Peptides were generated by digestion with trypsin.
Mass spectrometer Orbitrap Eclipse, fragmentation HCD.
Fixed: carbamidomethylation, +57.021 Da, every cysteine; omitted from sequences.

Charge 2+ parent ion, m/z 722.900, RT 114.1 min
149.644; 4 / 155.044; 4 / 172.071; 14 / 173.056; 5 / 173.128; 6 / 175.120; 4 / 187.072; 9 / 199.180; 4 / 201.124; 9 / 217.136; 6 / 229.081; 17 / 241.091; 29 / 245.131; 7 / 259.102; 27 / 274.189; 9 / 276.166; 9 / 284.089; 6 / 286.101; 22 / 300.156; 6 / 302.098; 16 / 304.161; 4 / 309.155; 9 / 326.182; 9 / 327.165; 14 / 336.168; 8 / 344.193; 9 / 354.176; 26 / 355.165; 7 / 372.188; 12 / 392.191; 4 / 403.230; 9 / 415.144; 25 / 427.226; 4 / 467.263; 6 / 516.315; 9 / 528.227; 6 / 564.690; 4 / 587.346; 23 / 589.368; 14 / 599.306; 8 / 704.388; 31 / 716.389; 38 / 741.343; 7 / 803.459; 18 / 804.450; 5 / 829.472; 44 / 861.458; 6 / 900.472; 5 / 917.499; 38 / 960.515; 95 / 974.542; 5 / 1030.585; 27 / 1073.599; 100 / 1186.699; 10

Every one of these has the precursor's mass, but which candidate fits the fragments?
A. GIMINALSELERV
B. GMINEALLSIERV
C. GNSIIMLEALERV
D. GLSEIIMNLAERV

The answer is GNSIIMLEALERV, option C. Tally of matched b and y ions: 3 for A, 3 for B, 12 for C and 3 for D.

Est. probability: 0.90
Fragment ions:
* 274.189 = y(2)
* 403.230 = y(3)
* 516.315 = y(4)
* 587.346 = y(5)
* 716.389 = y(6)
* 829.472 = y(7)
* 960.515 = y(8)
* 1073.599 = y(9)
* 1186.699 = y(10)
* 172.071 = b(2)
* 259.102 = b(3)
* 372.188 = b(4)
* 155.044 = b(2)-NH3
* 241.091 = b(3)-H2O
* 354.176 = b(4)-H2O
* 355.165 = b(4)-NH3
* 467.263 = b(5)-H2O
* 344.193 = a(4)
* 173.128 = SI-CO internal
* 201.124 = SI internal
* 217.136 = IM-CO internal
* 245.131 = IM internal